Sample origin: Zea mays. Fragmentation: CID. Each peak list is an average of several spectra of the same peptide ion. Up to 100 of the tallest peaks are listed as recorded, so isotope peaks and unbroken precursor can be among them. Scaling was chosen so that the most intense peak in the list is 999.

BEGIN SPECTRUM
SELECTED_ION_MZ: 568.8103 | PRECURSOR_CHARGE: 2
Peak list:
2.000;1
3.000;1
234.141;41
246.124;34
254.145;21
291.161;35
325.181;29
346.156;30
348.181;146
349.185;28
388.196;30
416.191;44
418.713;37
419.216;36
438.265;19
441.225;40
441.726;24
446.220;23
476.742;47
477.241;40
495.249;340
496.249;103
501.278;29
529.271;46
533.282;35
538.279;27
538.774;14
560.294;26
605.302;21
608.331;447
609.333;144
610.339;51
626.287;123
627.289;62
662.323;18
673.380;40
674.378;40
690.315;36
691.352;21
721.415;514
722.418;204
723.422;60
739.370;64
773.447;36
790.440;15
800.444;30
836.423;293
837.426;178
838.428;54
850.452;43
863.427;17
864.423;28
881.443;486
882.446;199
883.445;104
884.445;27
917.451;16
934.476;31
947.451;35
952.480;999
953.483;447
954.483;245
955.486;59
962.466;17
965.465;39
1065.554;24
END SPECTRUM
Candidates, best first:
1. AIAC[Carbamidomethyl]LLFGGSK: 0.99
Matched intensity: 78% | Bond coverage: 9 of 10
Matched peaks: 234.141 y2; 291.161 y3; 348.181 y4; 349.185 y4 iso1; 388.196 a4; 416.191 b4; 441.225 y8++; 441.726 y8++ iso1; 476.742 y9++; 477.241 y9++ iso1; 495.249 y5; 496.249 y5 iso1; 501.278 a5; 529.271 b5; 533.282 y10++; 560.294 p-NH3++; 608.331 y6; 609.333 y6 iso1; 610.339 y6 iso2; 721.415 y7; 722.418 y7 iso1; 723.422 y7 iso2; 863.427 y8-H2O; 864.423 y8-NH3; 881.443 y8; 882.446 y8 iso1; 883.445 y8 iso2; 884.445 y8 iso3; 934.476 y9-H2O; 952.480 y9; 953.483 y9 iso1; 954.483 y9 iso2; 955.486 y9 iso3; 1065.554 y10